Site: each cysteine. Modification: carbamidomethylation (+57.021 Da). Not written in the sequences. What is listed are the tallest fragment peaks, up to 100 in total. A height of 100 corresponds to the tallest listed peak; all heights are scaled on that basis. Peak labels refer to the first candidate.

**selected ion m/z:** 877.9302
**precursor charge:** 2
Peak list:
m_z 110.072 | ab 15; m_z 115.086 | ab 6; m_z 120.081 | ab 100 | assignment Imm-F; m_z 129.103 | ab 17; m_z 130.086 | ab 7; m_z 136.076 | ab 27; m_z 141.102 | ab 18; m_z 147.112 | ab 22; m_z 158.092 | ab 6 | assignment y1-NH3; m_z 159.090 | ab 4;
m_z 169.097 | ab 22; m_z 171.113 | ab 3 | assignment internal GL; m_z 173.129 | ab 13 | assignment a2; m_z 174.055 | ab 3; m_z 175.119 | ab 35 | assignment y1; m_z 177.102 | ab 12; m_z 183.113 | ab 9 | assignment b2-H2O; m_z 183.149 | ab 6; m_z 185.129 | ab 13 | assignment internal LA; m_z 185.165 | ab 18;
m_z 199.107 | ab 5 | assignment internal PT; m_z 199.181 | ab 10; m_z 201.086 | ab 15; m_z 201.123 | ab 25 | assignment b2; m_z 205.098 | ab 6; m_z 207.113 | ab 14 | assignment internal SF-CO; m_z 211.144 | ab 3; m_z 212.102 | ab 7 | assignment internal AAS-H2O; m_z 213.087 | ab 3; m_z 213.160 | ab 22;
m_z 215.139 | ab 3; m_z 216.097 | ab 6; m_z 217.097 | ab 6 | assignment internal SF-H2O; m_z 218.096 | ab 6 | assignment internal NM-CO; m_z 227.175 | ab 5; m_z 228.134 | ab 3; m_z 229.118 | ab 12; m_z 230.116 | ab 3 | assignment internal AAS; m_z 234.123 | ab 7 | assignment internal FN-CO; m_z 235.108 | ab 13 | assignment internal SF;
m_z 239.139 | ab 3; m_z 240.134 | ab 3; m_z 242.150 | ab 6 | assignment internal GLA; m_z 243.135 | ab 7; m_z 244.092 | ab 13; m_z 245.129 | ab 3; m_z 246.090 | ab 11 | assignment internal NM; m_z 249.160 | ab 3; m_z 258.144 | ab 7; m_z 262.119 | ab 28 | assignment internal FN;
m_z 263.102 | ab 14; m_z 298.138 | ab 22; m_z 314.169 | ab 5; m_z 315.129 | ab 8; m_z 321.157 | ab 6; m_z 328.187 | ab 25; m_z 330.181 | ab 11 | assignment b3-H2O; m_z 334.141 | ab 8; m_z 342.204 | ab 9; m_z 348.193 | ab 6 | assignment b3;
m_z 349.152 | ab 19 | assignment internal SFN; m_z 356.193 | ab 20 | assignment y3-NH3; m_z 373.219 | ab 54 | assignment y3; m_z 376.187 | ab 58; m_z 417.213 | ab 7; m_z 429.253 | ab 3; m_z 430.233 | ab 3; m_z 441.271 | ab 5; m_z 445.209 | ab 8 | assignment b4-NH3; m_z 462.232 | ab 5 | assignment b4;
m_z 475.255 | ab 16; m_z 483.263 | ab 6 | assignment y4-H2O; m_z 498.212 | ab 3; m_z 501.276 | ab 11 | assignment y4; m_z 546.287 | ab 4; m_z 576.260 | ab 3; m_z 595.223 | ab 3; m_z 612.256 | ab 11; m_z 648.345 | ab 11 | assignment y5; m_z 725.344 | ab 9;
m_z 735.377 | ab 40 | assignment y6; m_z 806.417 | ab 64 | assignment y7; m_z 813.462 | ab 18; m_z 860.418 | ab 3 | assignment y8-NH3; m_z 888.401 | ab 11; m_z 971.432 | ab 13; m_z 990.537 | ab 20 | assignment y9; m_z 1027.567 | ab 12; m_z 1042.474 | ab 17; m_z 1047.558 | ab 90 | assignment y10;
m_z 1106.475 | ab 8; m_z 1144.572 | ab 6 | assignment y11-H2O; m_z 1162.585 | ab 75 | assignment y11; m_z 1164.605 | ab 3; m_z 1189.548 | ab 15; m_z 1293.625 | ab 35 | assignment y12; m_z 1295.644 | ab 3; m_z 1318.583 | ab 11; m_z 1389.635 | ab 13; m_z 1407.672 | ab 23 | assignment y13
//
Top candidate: ISFNMDGLAASFQPTR, very high
PTMs: none
Calculated monoisotopic mass: 1753.8458 Da
Explained intensity: 56%
Backbone bonds with an ion: 12 of 15
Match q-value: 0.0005

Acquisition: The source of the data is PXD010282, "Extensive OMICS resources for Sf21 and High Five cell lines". Species in the dataset: Spodoptera frugiperda and Trichoplusia ni. The sample: strain: Sf21; material: cells; extract: tryptic peptides, high pH reversed-phase prefractionated; method: MaxQuant Andromeda peak list, HCD FTMS. The digesting enzyme was trypsin. The peak lists were processed by MaxQuant, which moves fragments of known charge to their 1+ m/z.